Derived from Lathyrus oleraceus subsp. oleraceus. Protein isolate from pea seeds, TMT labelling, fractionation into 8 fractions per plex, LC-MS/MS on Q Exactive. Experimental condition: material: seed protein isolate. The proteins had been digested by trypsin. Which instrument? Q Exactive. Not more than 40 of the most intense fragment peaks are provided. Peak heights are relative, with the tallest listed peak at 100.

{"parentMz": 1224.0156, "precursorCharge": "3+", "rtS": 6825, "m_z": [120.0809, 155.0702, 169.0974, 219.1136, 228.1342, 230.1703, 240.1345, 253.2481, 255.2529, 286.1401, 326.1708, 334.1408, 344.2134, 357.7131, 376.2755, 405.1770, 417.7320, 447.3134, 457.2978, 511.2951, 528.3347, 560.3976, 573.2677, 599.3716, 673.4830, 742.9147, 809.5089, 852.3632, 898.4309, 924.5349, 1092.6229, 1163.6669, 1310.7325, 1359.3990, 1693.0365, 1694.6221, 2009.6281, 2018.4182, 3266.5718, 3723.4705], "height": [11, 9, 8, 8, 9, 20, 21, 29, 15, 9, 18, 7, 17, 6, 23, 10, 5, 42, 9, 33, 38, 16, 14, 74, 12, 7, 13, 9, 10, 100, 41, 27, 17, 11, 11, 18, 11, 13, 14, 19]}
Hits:
  (tmt)-NIAAPLDPAAFADAVVQIYLDNAGDLELIAK(tmt) - 0.90
PTMs: a TMT 6/10/11-plex tag on the N-terminus and a TMT 6/10/11-plex tag on K31
Precursor mass error: +4.9 ppm
Matched intensity: 72%
Cleavages seen: 13 of 30
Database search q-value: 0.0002
Protein: W2 domain-containing protein (KIW84_033421, A0A9D4XVS8)
Location: 20-50
Precursor neutral mass: 3669.025 Da
Residues whose order the peaks leave open: P5-L6, P8-A9, A12-E27
Fragment ions: 120.08: F immonium, 169.10: int(AP), 219.11: int(AF), 228.13: int(VQ), 230.17: cleaved tag, 240.13: int(AAP), 286.14: int(DAV), 326.17: int(PLD), 334.14: int(FAD), 344.21: b1+, 376.28: y1+, 405.18: int(AFAD), 447.31: y2+, 457.30: b2+, 528.33: b3+, 560.40: y3+, 573.27: int(PAAFAD), 599.37: b4+, 673.48: y4+, 809.51: b6+, 924.53: b7+, 1092.62: b9+, 1163.67: b10+, 1310.73: b11+